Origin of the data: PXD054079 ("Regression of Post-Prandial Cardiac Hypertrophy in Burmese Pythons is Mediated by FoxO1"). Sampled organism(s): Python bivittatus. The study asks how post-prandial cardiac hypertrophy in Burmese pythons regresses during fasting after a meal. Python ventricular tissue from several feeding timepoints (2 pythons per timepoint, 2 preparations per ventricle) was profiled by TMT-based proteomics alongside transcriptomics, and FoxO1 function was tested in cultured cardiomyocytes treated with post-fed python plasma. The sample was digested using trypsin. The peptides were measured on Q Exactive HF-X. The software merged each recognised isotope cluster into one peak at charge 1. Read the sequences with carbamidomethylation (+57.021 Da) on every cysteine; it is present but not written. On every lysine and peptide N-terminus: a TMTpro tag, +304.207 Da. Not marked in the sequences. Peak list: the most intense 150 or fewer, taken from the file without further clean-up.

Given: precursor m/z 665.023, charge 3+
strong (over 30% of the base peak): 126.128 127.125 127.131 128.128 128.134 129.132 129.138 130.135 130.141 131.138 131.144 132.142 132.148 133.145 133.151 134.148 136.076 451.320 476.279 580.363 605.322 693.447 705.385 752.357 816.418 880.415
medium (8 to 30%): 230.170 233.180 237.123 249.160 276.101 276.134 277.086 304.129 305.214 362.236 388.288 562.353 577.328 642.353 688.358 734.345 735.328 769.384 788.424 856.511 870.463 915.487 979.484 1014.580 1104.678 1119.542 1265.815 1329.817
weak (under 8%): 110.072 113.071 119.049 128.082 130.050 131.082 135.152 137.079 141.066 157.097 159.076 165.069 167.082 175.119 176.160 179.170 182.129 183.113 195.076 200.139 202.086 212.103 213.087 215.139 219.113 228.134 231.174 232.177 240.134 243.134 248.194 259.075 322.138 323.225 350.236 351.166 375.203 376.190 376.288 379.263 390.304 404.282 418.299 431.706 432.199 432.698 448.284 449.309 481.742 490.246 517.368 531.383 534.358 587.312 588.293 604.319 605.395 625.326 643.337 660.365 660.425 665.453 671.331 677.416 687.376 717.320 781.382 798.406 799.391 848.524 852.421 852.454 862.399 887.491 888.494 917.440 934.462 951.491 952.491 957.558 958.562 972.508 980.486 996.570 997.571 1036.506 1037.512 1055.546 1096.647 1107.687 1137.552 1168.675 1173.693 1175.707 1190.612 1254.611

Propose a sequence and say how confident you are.
GNEM(ox)QVGTYIEK
Confidence: high, 99%
Other contenders: none found

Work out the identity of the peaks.
451.320 (y1); 580.363 (y2); 693.447 (y3); 856.511 (y4); 957.558 (y5); 1014.580 (y6); 816.418 (y11 2+); 362.236 (b1); 476.279 (b2); 605.322 (b3); 752.357 (b4); 880.415 (b5); 979.484 (b6); 1036.506 (b7); 1137.552 (b8); 562.353 (y2-H2O); 996.570 (y6-H2O); 587.312 (b3-H2O); 588.293 (b3-NH3); 688.358 (b4-CH4SO); 734.345 (b4-H2O); 735.328 (b4-NH3); 862.399 (b5-H2O); 915.487 (b6-CH4SO); 972.508 (b7-CH4SO); 1119.542 (b8-H2O); 448.284 (a2); 577.328 (a3); 852.421 (a5); 951.491 (a6); 131.082 (int(GT-CO)); 141.066 (int(GT-H2O)); 157.097 (int(VG)); 159.076 (int(GT)); 200.139 (int(QV-CO)); 215.139 (int(IE-CO)); 228.134 (int(QV)); 243.134 (int(IE)); 259.075 (int(EM(ox)-H2O)); 276.101 (int(M(ox)Q)); 277.086 (int(EM(ox))); 304.129 (int(GTY-H2O)); 322.138 (int(GTY)); 136.076 (imm Y); 305.214 (tag ion); 126.128 (reporter ion); 127.125 (reporter ion); 127.131 (reporter ion); 128.128 (reporter ion); 128.134 (reporter ion); 129.132 (reporter ion); 129.138 (reporter ion); 130.135 (reporter ion); 130.141 (reporter ion); 131.138 (reporter ion); 131.144 (reporter ion); 132.142 (reporter ion); 132.148 (reporter ion); 133.145 (reporter ion); 133.151 (reporter ion); 134.148 (reporter ion); 135.152 (reporter ion); 137.079 (imm Y 13C); 952.491 (a6 13C); 958.562 (y5 13C); 980.486 (b6 13C); 997.571 (y6-H2O 13C); 1037.512 (b7 13C)

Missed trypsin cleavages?
It has none.

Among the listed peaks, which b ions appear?
b1, b2, b3, b4, b5, b6, b7 and b8.